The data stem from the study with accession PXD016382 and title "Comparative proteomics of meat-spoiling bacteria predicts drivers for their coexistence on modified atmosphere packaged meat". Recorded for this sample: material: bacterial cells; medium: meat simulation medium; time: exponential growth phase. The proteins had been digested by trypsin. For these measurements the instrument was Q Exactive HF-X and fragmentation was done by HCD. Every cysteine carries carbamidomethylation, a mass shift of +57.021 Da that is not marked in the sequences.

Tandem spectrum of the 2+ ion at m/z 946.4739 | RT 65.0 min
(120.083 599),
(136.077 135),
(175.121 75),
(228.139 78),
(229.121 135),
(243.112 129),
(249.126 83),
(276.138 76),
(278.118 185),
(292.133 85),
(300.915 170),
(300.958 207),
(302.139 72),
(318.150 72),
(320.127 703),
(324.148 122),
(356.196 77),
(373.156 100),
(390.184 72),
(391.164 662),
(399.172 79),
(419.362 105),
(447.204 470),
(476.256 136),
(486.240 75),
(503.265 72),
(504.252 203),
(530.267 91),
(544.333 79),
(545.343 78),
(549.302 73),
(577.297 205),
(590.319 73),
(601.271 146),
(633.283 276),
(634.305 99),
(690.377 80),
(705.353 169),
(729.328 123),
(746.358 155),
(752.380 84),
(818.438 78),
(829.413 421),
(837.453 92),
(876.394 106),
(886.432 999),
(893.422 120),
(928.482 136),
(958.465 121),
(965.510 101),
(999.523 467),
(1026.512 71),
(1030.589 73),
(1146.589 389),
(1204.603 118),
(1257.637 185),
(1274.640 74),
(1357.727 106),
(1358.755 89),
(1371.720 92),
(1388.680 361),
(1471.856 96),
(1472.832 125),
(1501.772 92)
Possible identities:
1) DGFALNQFIGPVWHGAY | 0.99
Modifications: none
Mass error: +14.8 ppm
Matched intensity: 70%
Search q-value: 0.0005
Measured neutral mass: 1890.933 Da
Peptide ends: one end was not made by the enzyme
Order taken from the database: D1-F3, P11-V12, H14-Y17
Peak identities: 120.083: F immonium; 136.077: Y immonium; 243.112: int. NQ; 276.138: int. QF; 292.133: a3; 320.127: b3; 324.148: int. WH; 356.196: int. LNQ; 373.156: b4-18; 390.184: int. NQF; 391.164: b4; 447.204: y4; 476.256: a5; 486.240: b5-18; 503.265: int. LNQF; 504.252: b5; 577.297: int. PVWHG; 601.271: b6-17; 633.283: y5; 729.328: b7-17; 746.358: b7; 829.413: y7; 876.394: b8-17; 886.432: y8; 893.422: b8; 999.523: y9; 1146.589: y10; 1257.637: y11-17; 1274.640: y11; 1388.680: y12; 1501.772: y13